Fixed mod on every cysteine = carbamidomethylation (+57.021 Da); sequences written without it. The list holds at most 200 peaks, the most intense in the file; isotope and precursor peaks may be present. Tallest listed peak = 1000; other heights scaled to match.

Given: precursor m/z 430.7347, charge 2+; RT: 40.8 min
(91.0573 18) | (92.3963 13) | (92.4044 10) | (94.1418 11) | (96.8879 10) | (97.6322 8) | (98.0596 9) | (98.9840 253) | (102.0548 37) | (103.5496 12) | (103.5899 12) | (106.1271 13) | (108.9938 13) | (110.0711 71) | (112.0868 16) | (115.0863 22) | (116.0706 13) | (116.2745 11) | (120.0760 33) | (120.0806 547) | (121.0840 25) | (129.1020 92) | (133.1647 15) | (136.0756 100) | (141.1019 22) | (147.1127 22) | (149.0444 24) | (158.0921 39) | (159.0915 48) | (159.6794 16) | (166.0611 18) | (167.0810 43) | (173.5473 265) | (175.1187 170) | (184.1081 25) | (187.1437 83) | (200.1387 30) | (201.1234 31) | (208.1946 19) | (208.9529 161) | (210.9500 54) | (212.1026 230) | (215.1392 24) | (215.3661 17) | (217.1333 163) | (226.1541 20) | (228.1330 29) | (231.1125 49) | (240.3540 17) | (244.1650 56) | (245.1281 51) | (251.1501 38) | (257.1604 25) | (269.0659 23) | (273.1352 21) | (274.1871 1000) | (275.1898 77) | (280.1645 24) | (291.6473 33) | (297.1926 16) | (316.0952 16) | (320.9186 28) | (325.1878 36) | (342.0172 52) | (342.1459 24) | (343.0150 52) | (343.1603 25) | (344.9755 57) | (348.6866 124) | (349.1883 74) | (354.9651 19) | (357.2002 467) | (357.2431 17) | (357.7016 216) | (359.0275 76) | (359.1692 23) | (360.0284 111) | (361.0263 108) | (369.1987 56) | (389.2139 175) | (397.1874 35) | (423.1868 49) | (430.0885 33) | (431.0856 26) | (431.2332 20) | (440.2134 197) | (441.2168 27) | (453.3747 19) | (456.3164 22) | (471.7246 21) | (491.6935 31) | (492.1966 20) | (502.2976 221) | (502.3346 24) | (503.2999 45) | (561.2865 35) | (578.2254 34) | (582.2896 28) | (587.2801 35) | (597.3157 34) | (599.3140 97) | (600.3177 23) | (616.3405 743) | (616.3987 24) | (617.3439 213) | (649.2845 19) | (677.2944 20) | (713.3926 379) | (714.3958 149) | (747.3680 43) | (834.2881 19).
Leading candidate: FPNIDVR (prob. 0.99)
Formula: C39H61N11O11 | Precursor mass error: -0.4 ppm | Matched intensity: 65% | Backbone bonds with an ion: 6 of 6 | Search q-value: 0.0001 | Protein: Nck-associated protein 1-like (Nckap1l, Q8K1X4) | Position in protein: 62-68 | Organism: Mus musculus | Precursor neutral mass: 859.455 Da
Peak identities:
y1 175.1187
y2 274.1871
y3 389.2139
y4 502.2976
y5 616.3405
y6 713.3926
y6 2+ 357.2002
b2 245.1281
b3 359.1692
b5 587.2801
y1-NH3 158.0921
y2-NH3 257.1604
y5-NH3 599.3140
y6-NH3 2+ 348.6866
b3-NH3 342.1459
a2 217.1333
int. PN-CO 184.1081
int. NI-CO 200.1387
int. PN 212.1026
int. NI 228.1330
int. PNI 325.1878
int. NID 343.1603
int. PNID 440.2134
immonium R-NH3 112.0868
immonium F 120.0806
immonium F M+1 121.0840
y2 M+1 275.1898
y6-NH3 2+ M+1 349.1883
y6 2+ M+1 357.7016
int. PNID M+1 441.2168
y4 M+1 503.2999
y5-NH3 M+1 600.3177
y5 M+1 617.3439
y6 M+1 714.3958

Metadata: The sample originates from Mus musculus. The sample: material: macrophage protein extract; treatment: LPS stimulation overnight; dose: 500 ng/ml LPS; extract: immunoprecipitation with biotinylated monoclonal antibody. Digestion protease: trypsin. The fragmentation method was HCD, and the measurements were made on Orbitrap Fusion Lumos.